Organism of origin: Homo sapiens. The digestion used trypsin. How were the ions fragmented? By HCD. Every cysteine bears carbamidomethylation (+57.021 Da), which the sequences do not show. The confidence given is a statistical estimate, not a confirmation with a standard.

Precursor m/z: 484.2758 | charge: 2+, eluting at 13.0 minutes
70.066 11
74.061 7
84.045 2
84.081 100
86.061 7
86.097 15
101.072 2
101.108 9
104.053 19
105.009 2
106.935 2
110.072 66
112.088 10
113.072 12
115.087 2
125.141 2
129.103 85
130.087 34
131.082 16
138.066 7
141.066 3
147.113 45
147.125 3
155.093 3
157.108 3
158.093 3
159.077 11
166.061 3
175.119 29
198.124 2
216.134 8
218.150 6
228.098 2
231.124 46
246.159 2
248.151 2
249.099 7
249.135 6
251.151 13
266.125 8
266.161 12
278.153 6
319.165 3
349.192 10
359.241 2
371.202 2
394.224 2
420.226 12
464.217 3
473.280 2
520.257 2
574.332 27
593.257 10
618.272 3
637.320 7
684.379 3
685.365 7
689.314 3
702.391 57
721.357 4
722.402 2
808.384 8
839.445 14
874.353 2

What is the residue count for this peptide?
Number of residues: 8.

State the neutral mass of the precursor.
Multiplying (m/z − 1.00728) by 2 gives a neutral mass of 966.537 Da.

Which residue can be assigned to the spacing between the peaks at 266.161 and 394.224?
Peak-to-peak difference 128.063; matches glutamine (Q), residue mass 128.059.

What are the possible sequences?
KHQTNLAR, 0.99

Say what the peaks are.
y1 (175.119) | y2 (246.159) | y3 (359.241) | y4 (473.280) | y5 (574.332) | y6 (702.391) | y7 (839.445) | y7 2+ (420.226) | b2 (266.161) | b3 (394.224) | b6 (722.402) | y1-H2O (157.108) | y1-NH3 (158.093) | y6-H2O (684.379) | y6-NH3 (685.365) | b2-H2O (248.151) | b2-NH3 (249.135) | a1 (101.108) | immonium T (74.061) | immonium Q-NH3 (84.045) | immonium K-NH3 (84.081) | immonium L/I (86.097) | immonium Q (101.072) | immonium H (110.072) | immonium R-NH3 (112.088)

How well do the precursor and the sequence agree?
Compared with the calculated m/z (484.2752), the error amounts to +1.2 ppm.